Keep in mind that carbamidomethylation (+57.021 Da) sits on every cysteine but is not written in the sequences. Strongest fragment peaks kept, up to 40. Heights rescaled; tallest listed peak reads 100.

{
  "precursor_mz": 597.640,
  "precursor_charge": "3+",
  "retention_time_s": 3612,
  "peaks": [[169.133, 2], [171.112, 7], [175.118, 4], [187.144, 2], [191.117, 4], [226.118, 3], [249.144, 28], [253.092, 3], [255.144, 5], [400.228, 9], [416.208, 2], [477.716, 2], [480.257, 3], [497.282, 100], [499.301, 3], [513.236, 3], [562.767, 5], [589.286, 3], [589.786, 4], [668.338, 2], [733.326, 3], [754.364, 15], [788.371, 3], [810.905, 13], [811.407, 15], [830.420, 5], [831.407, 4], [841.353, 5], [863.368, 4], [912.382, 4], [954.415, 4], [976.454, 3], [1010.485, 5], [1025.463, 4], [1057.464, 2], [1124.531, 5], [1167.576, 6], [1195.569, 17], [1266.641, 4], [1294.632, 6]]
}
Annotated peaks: y1 175.118; y4 400.228; y5 497.282; y5^2 249.144; y13^2 668.338; y15^2 754.364; y16^2 810.905; b2 171.112; b10 1010.485; b11 1124.531; b11^2 562.767; b12 1195.569; b13 1294.632; y2-17 255.144; y5-17 480.257; b12-18^2 589.286; a12 1167.576; a13 1266.641; int(PGA) 226.118; b12-18^2 iso1 589.786; y16^2 iso1 811.407
Interpretation: GLLGDRPEGDNAVPGAPR, 99%
Mods: none | Formula: C75H123N25O26 | Theoretical neutral mass: 1789.9071 Da | Bond coverage: 9 of 17 | Protein: Lysosomal dipeptide transporter MFSD1 (Mfsd1, G3I516) | Position in protein: 10-27 | Protein's organism: Cricetulus griseus | Precursor neutral mass: 1789.898 Da

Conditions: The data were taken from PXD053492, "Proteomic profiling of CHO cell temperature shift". Material from Cricetulus griseus was analysed. The sample: strain: CHO-K1 (monoclonal antibody producing); material: cells; medium: SFM-II; treatment: temperature shift to 31 °C. Cleaved with trypsin. Data were collected with HCD fragmentation on Orbitrap Eclipse.